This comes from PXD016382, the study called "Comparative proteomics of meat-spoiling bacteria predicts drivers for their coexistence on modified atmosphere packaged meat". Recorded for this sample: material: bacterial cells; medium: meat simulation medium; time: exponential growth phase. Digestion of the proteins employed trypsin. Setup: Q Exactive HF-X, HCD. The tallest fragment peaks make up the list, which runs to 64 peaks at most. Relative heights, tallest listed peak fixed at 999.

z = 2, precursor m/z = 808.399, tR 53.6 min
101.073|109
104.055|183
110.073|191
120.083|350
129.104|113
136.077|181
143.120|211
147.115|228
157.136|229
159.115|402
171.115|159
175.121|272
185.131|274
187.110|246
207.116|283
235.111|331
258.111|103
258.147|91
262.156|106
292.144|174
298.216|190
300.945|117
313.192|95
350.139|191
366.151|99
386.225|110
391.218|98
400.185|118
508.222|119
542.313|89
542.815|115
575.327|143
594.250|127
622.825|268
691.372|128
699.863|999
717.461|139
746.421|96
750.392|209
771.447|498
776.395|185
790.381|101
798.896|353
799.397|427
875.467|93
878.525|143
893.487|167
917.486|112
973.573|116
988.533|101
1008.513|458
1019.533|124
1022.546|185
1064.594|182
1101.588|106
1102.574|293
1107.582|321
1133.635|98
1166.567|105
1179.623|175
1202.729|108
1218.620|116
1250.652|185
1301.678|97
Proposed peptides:
- AYMADGEYLQLVSR - very likely, 90%
Chemical formula: C71H110N18O23S
Matched intensity: 23%
Cleavages seen: 7 of 13
Observed mass: 1614.783 Da
Residues the ladder does not order: A1-Y2, G6-E7, Y8-V12
Fragment matches:
| m/z | ion |
|---|---|
| 175.121 | y1+ |
| 262.156 | y2+ |
| 878.525 | y7+ |
| 1064.594 | y9+ |
| 1179.623 | y10+ |
| 1250.652 | y11+ |
| 235.111 | b2+ |
| 366.151 | b3+ |
| 207.116 | a2+ |
| 799.397 | precursor-H2O++ |
| 350.139 | internal GEY |
| 101.073 | Q immonium |
| 104.055 | M immonium |
| 136.077 | Y immonium |